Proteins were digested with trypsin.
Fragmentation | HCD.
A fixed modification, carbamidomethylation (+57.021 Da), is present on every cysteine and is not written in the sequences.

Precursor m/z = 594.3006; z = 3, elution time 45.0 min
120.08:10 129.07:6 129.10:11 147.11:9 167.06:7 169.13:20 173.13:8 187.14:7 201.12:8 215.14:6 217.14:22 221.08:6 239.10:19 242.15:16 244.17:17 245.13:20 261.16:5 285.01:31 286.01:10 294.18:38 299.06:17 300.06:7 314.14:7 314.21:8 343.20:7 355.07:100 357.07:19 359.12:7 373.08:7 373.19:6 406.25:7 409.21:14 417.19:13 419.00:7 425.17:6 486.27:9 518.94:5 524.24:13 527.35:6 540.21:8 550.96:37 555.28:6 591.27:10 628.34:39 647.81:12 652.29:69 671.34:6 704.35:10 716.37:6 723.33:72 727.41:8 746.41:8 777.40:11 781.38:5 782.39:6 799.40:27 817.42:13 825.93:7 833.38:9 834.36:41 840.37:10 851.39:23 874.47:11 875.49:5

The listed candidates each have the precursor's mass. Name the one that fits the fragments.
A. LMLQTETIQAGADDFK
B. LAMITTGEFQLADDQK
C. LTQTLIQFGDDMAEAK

Answer: A

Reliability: confident
Fragment assignments: 723.33 -> y7+; 652.29 -> y6+; 834.36 -> y8-NH3+; 294.18 -> y2+; 799.40 -> b7-H2O+; 851.39 -> y8+; 217.14 -> a2+; 245.13 -> b2+; 242.15 -> internal LQ; 409.21 -> y3+; 817.42 -> b7+; 417.19 -> y8-H2O++; 524.24 -> y4+; 129.10 -> y1-H2O+; 120.08 -> imm(F); 833.38 -> y8-H2O+; 486.27 -> b4+; 147.11 -> y1+; 343.20 -> internal LQT; 187.14 -> internal TI-CO; 359.12 -> internal GADD; 215.14 -> internal TI; 716.37 -> b6+; 373.19 -> internal MLQ; 129.07 -> internal AG